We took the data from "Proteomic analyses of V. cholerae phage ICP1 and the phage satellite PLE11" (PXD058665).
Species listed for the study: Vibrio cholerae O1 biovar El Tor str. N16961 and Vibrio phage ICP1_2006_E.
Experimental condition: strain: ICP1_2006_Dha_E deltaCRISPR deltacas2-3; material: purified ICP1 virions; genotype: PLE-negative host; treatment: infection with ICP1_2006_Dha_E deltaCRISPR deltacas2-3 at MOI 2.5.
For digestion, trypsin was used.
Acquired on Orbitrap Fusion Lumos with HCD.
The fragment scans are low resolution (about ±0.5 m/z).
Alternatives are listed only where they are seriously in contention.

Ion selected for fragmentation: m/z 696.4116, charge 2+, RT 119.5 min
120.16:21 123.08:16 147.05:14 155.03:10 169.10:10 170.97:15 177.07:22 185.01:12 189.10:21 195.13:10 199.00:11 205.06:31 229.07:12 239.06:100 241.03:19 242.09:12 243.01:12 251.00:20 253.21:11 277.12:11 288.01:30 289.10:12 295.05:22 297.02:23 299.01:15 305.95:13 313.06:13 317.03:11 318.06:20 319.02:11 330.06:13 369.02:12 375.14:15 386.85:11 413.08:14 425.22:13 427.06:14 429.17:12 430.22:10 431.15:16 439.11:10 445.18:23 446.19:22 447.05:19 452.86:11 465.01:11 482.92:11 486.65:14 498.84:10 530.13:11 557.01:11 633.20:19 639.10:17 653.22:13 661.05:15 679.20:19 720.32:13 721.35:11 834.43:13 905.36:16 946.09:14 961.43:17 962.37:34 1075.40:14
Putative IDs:
  GFLLGALFQQGLK, probability 0.99
Modifications: none; Calculated monoisotopic mass: 1390.7973 Da; Precursor mass error: +8.2 ppm; Bonds covered: 8 of 12; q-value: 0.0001; From protein: Uncharacterized protein ORF192 (ORF192, F1D1L6); Precursor neutral mass: 1390.809 Da; Stretches of unproven order: G1-F2, A6-L7, F8-Q9, G11-L12
Ion assignments:
120.16 21 ?
123.08 16 ?
147.05 14 y1
155.03 10 ?
169.10 10 ?
170.97 15 ?
177.07 22 a2
185.01 12 ?
189.10 21 ?
195.13 10 ?
199.00 11 ?
205.06 31 b2
229.07 12 ?
239.06 100 ?
241.03 19 ?
242.09 12 ?
243.01 12 ?
251.00 20 ?
253.21 11 ?
277.12 11 ?
288.01 30 ?
289.10 12 ?
295.05 22 ?
297.02 23 ?
299.01 15 ?
305.95 13 ?
313.06 13 ?
317.03 11 y3
318.06 20 b3
319.02 11 ?
330.06 13 ?
369.02 12 ?
375.14 15 ?
386.85 11 ?
413.08 14 b4-H2O
425.22 13 ?
427.06 14 ?
429.17 12 ?
430.22 10 ?
431.15 16 b4
439.11 10 ?
445.18 23 y4
446.19 22 ?
447.05 19 ?
452.86 11 y8++
465.01 11 ?
482.92 11 ?
486.65 14 ?
498.84 10 ?
530.13 11 ?
557.01 11 ?
633.20 19 ?
639.10 17 ?
653.22 13 ?
661.05 15 ?
679.20 19 ?
720.32 13 y6
721.35 11 ?
834.43 13 ?
905.36 16 ?
946.09 14 ?
961.43 17 y9
962.37 34 ?
1075.40 14 b10